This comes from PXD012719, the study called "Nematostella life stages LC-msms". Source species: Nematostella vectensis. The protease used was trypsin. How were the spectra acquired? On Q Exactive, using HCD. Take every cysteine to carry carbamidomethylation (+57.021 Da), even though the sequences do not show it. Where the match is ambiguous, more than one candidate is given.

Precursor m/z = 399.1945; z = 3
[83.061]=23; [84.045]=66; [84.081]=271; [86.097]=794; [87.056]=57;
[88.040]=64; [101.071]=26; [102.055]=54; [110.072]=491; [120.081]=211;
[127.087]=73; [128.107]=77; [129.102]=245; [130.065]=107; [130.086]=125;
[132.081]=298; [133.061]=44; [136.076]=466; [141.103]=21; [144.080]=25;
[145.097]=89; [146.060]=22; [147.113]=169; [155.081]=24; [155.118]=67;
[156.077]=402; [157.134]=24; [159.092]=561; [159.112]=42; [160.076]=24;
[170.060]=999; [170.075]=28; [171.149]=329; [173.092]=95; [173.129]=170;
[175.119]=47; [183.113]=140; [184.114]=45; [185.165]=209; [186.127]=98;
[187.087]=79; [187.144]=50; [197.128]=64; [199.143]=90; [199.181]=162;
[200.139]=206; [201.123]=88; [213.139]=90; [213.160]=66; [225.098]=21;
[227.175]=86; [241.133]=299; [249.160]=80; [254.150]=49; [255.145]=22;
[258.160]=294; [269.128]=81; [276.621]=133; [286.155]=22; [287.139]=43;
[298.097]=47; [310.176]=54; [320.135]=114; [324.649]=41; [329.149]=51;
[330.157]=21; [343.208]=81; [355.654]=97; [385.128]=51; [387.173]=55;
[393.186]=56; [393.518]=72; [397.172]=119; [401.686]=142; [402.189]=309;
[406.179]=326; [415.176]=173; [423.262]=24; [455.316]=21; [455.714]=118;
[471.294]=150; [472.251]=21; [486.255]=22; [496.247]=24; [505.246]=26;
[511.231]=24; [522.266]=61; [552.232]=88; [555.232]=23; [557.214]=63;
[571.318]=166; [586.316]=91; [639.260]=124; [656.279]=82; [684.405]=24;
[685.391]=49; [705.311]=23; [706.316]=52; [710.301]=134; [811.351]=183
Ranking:
* WVVTASHCVH: 0.99
Mods: only the fixed ones; Chemical formula: C53H78N16O14S; Cleavage: one end was not made by the enzyme; Residues the ladder does not order: none
Peak identities: y1 (156.077); y2 (255.145); y3 (415.176); y4 (552.232); y4^2 (276.621); y5 (639.260); y5^2 (320.135); y6 (710.301); y6^2 (355.654); y7 (811.351); y7^2 (406.179); y8^2 (455.714); y9^2 (505.246); b2 (286.155); y7-18^2 (397.172); y9-18^2 (496.247); a2 (258.160); prec-18^3 (393.186); prec-17^3 (393.518); SHC internal (385.128); imm(H) (110.072); imm(W) (159.092)